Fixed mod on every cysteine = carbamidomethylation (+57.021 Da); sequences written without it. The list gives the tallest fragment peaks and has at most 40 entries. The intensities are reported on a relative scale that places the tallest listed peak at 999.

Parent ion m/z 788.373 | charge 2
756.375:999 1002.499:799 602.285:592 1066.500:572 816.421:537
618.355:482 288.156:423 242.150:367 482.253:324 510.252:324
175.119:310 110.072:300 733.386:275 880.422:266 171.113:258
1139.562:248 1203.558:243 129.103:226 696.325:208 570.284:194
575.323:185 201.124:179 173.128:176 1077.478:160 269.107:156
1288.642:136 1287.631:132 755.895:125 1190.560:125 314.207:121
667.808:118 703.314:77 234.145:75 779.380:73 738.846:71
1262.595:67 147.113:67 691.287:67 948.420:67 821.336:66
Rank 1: VAAMHWM(+15.99)DGSVVTR - almost certain, 99%
Mods: oxidation on M7
Formula: C67H106N20O20S2
Cleavages seen: 9 of 13
Source protein: Vitamin K-dependent protein Z (PROZ, P22891)
Protein positions: 346-359
Organism: Homo sapiens
Precursor neutral mass: 1574.731 Da
Residues the ladder does not order: G9-T13
Annotation:
756.375:999 [parent-CH4SO++] 1002.499:799 [y9-CH4SO+] 602.285:592 [y10++] 1066.500:572 [y9+] 816.421:537 [y8-CH4SO+]
618.355:482 [y6+] 288.156:423 [?] 242.150:367 [b3+] 482.253:324 [a5+] 510.252:324 [b5+]
175.119:310 [y1+] 110.072:300 [Imm-H] 733.386:275 [y7+] 880.422:266 [y8+] 171.113:258 [b2+]
1139.562:248 [y10-CH4SO+] 1203.558:243 [y10+] 129.103:226 [?] 696.325:208 [b6+] 570.284:194 [y10-CH4SO++]
575.323:185 [?] 201.124:179 [VT internal] 173.128:176 [VT-CO internal] 1077.478:160 [?] 269.107:156 [MH internal]
1288.642:136 [?] 1287.631:132 [?] 755.895:125 [?] 1190.560:125 [?] 314.207:121 [?]
667.808:118 [y11++] 703.314:77 [y12++] 234.145:75 [?] 779.380:73 [parent-H2O++] 738.846:71 [y13++]
1262.595:67 [?] 147.113:67 [?] 691.287:67 [?] 948.420:67 [?] 821.336:66 [?]

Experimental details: Organism of origin: Homo sapiens. Fragmentation was done with HCD.